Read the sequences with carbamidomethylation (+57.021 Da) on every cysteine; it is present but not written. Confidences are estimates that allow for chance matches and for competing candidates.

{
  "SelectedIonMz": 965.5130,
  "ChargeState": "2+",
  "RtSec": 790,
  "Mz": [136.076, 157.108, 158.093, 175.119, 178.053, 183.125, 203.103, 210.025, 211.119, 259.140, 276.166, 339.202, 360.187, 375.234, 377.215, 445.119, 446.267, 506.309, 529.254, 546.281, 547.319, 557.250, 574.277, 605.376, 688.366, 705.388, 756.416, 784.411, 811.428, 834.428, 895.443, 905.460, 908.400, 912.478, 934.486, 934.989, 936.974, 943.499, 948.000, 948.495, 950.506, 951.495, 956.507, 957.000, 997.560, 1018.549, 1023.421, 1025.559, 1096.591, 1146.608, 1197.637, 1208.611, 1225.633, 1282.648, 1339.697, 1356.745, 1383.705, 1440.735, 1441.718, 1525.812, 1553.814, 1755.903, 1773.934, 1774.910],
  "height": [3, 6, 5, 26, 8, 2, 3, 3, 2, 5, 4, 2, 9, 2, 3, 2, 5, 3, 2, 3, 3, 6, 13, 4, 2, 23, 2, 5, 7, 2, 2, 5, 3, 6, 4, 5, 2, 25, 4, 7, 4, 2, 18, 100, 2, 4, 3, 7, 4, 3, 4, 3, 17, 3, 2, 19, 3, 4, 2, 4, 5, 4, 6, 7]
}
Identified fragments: 175.12 (y1 +R), 276.17 (y2 +T), 377.22 (y3 +T), 547.32 (y5 +GI), 705.39 (y7 +GT), 834.43 (y8 +E), 905.46 (y9 +A), 1018.55 (y10 +I), 1146.61 (y11 +Q), 1356.75 (y13 +PI), 1773.93 (y17), 574.28 (b5), 784.41 (b7 +PI), 912.48 (b8 +Q), 1025.56 (b9 +I), 1096.59 (b10 +A), 1225.63 (b11 +E), 1282.65 (b12 +G), 1383.71 (b13 +T), 1440.74 (b14 +G), 1553.81 (b15 +I), 1755.90 (b17 +TT), 157.11 (y1-H2O), 158.09 (y1-NH3), 259.14 (y2-NH3), 360.19 (y3-NH3), 688.37 (y7-NH3), 211.12 (b2-NH3), 557.25 (b5-NH3), 895.44 (b8-NH3), 1208.61 (b11-NH3), 546.28 (a5), 756.42 (a7), 997.56 (a9), 1197.64 (a11), 1525.81 (a15), 956.51 (precursor-H2O^2), 957.00 (precursor-NH3^2), 203.10 (internal-TT), 339.20 (internal-QPI)
Matches:
#1 RASMQPIQIAEGTGITTR [0.99]
Calculated mass: 1929.0102 Da
Backbone bonds with an ion: 13 of 17
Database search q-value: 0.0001
From protein: Nuclear mitotic apparatus protein 1 (NUMA1, Q14980)
Position in protein: 1967-1984
Organism: Homo sapiens
Observed mass: 1929.011 Da
Order not fixed by the main ion series: A2-Q5, P6-I7

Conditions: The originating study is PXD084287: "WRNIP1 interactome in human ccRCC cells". The sample was obtained from Homo sapiens. WRNIP1 was immunoprecipitated from human clear cell renal cell carcinoma 786-O cells, treated with the proteasome inhibitor MG132, to identify its binding partners by mass spectrometry. Protein digestion was performed with trypsin. Instrument: Q Exactive HF; fragmentation: HCD.